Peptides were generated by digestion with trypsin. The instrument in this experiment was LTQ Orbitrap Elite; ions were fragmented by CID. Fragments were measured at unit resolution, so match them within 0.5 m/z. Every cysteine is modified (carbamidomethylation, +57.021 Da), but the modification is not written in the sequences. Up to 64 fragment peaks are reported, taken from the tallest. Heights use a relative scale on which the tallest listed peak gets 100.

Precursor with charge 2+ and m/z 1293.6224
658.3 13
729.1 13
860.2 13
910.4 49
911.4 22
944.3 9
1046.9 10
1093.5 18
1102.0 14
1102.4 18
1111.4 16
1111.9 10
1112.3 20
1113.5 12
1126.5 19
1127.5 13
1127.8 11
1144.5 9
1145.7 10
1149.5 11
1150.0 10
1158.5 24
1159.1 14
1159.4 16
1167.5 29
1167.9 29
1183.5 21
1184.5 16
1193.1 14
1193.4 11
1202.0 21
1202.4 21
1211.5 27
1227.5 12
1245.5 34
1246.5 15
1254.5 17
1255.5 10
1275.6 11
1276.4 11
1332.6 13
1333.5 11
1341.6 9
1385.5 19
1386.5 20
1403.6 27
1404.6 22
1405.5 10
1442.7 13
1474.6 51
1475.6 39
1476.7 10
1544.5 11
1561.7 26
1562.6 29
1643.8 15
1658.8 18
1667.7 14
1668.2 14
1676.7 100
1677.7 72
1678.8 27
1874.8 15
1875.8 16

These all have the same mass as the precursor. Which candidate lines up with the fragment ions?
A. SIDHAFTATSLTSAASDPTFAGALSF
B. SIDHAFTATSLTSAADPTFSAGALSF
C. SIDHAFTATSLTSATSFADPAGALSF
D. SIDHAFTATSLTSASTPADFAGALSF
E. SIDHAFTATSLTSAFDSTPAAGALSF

SIDHAFTATSLTSAASDPTFAGALSF (A).

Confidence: firm
Identified fragments: 910.4 [y9], 1183.5 [y12], 1254.5 [y13], 1341.6 [y14], 1442.7 [y15], 944.3 [b9], 1144.5 [b11], 1245.5 [b12], 1332.6 [b13], 1403.6 [b14], 1474.6 [b15], 1561.7 [b16], 1676.7 [b17], 1874.8 [b19], 1046.9 [b21^2], 1167.5 [b24^2], 1126.5 [b11-H2O], 1227.5 [b12-H2O], 1385.5 [b14-H2O], 1658.8 [b17-H2O], 911.4 [y9 M+1], 1127.5 [b11-H2O M+1], 1184.5 [y12 M+1], 1246.5 [b12 M+1], 1255.5 [y13 M+1], 1333.5 [b13 M+1], 1404.6 [b14 M+1], 1475.6 [b15 M+1], 1562.6 [b16 M+1], 1677.7 [b17 M+1], 1875.8 [b19 M+1]